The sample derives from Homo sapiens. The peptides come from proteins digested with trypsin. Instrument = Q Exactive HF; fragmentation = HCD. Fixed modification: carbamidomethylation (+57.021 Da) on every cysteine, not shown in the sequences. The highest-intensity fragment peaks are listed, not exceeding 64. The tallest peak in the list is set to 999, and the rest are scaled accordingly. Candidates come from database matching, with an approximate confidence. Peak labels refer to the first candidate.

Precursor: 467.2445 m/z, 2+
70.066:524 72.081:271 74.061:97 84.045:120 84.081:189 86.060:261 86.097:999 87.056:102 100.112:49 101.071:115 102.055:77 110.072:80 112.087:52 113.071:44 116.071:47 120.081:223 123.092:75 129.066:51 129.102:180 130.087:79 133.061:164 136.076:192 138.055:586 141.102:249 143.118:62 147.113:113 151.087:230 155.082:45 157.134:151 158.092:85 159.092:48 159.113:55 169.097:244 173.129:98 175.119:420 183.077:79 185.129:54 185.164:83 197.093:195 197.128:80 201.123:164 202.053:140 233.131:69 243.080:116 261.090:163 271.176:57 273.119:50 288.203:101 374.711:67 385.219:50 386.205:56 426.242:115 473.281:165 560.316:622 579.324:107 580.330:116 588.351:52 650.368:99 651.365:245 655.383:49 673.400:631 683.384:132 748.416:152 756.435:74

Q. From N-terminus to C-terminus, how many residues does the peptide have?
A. Residues: 9.

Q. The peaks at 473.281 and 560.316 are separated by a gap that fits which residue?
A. Gap: 87.035 | Match: serine (S) | Residue mass: 87.032

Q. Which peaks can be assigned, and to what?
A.
m/z 175.12: y1 +R
m/z 473.28: y5
m/z 560.32: y6 +S
m/z 673.40: y7 +I
m/z 261.09: b2 +(+42.01)-MS
m/z 158.09: y1-NH3
m/z 385.22: y4-NH3
m/z 655.38: y7-H2O
m/z 243.08: b2-H2O
m/z 86.10: immonium L/I
m/z 112.09: immonium R-NH3

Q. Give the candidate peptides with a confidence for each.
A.
  (+42.01)-MSISALGGR, probability 0.98

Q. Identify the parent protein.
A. Zinc finger protein 185 (ZNF185, O15231), residues 1 to 9.

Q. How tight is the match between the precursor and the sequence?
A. Theory gives m/z 467.2448; the error is then -0.5 ppm.

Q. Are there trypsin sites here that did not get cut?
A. None were missed.